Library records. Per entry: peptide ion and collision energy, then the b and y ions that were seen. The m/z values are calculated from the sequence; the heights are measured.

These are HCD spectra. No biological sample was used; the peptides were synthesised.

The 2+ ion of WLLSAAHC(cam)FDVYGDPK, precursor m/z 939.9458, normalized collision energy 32
- 147.113 <13> = y1
- 244.166 <100> = y2
- 300.171 <23> = b2
- 413.255 <4> = b3
- 579.277 <8> = y5
- 619.269 <7> = y10^2+
- 678.346 <2> = y6
- 733.822 <4> = y13^2+
- 779.420 <7> = b7
- 790.364 <9> = y14^2+
- 940.441 <18> = y8
- 1100.472 <9> = y9
- 1201.546 <10> = b10
- 1237.531 <10> = y10
- 1300.614 <7> = b11
- 1308.568 <7> = y11
- 1379.605 <4> = y12
- 1463.678 <3> = b12
- 1466.637 <4> = y13
- 1579.721 <4> = y14
- 1635.726 <29> = b14

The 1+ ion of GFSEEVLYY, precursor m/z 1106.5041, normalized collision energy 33
- 182.081 <6> = y1
- 205.097 <35> = b2
- 292.129 <54> = b3
- 345.145 <63> = y2
- 421.172 <44> = b4
- 458.229 <4> = y3
- 550.214 <97> = b5
- 649.283 <100> = b6
- 762.367 <39> = b7
- 925.430 <7> = b8

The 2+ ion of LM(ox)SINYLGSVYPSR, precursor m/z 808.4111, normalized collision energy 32
- 175.119 <9> = y1
- 261.127 <32> = b2
- 348.159 <34> = b3
- 359.204 <39> = y3
- 522.267 <23> = y4
- 621.336 <7> = y5
- 708.367 <13> = y6
- 738.349 <4> = b6
- 765.389 <90> = y7
- 878.473 <67> = y8
- 1041.536 <42> = y9
- 1155.579 <100> = y10
- 1268.663 <13> = y11
- 1355.695 <53> = y12

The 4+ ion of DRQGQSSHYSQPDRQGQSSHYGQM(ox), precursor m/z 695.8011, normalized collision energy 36
- 166.053 <64> = y1
- 272.135 <5> = b2
- 294.112 <14> = y2
- 351.133 <23> = y3
- 448.702 <100> = b8^2+
- 514.197 <32> = y4
- 530.234 <50> = b9^2+
- 548.249 <5> = b14^3+
- 573.750 <27> = b10^2+
- 585.274 <14> = b5
- 637.779 <32> = b11^2+
- 647.783 <64> = y11^2+
- 652.628 <9> = b17^3+
- 672.306 <23> = b6
- 674.622 <18> = y17^3+
- 681.639 <14> = b18^3+
- 686.305 <14> = b12^2+
- 710.650 <23> = b19^3+
- 743.819 <9> = b13^2+
- 753.823 <45> = y13^2+
- 756.336 <50> = b20^3+
- 759.338 <55> = b7
- 810.690 <9> = b21^3+
- 817.852 <9> = y14^2+
- 829.698 <23> = b22^3+
- 861.368 <45> = y15^2+
- 872.384 <18> = b23^3+
- 896.397 <18> = b8
- 942.900 <27> = y16^2+
- 1065.471 <14> = b19^2+

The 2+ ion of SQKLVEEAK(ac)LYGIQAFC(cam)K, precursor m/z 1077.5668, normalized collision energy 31
- 216.098 <49> = b2
- 307.143 <61> = y2
- 454.212 <59> = y3
- 457.277 <95> = b4
- 525.249 <22> = y4
- 556.345 <47> = b5
- 653.308 <58> = y5
- 685.388 <17> = b6
- 823.413 <100> = y7
- 970.021 <21> = y16^2+
- 986.476 <91> = y8
- 1055.573 <21> = b9
- 1099.560 <52> = y9
- 1269.666 <40> = y10
- 1340.703 <40> = y11
- 1469.746 <17> = y12
- 1598.788 <62> = y13
- 1697.857 <21> = y14

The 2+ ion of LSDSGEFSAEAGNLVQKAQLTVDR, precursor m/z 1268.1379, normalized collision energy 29
- 175.119 <100> = y1
- 201.123 <3> = b2
- 290.146 <34> = y2
- 316.150 <4> = b3
- 389.214 <24> = y3
- 403.182 <5> = b4
- 460.204 <3> = b5
- 490.262 <69> = y4
- 589.246 <22> = b6
- 603.346 <43> = y5
- 731.405 <61> = y6
- 736.315 <24> = b7
- 756.928 <5> = y14^2+
- 802.442 <96> = y7
- 821.450 <4> = y15^2+
- 823.347 <16> = b8
- 856.968 <11> = y16^2+
- 894.384 <15> = b9
- 900.484 <21> = y17^2+
- 930.537 <50> = y8
- 974.018 <45> = y18^2+
- 1023.427 <29> = b10
- 1038.540 <9> = y19^2+
- 1058.595 <90> = y9
- 1067.050 <20> = y20^2+
- 1094.464 <19> = b11
- 1110.566 <89> = y21^2+
- 1151.485 <7> = b12
- 1157.664 <50> = y10
- 1168.080 <20> = y22^2+
- 1211.596 <10> = y23^2+
- 1265.528 <7> = b13
- 1378.612 <22> = b14
- 1384.791 <21> = y12
- 1441.812 <66> = y13
- 1477.681 <12> = b15
- 1512.849 <64> = y14
- 1605.739 <6> = b16
- 1641.892 <35> = y15
- 1712.929 <24> = y16
- 1733.834 <6> = b17
- 1799.961 <28> = y17
- 1804.871 <10> = b18
- 1932.930 <4> = b19
- 1947.029 <7> = y18

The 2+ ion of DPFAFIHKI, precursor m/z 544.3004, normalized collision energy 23
- 132.102 <2> = y1
- 213.087 <12> = b2
- 260.197 <16> = y2
- 360.155 <18> = b3
- 397.256 <11> = y3
- 431.193 <19> = b4
- 438.261 <23> = y7^2+
- 478.753 <28> = b8^2+
- 486.787 <100> = y8^2+
- 510.340 <8> = y4
- 578.261 <9> = b5
- 657.408 <26> = y5
- 691.345 <6> = b6
- 728.445 <27> = y6
- 828.404 <10> = b7
- 875.514 <18> = y7
- 956.499 <2> = b8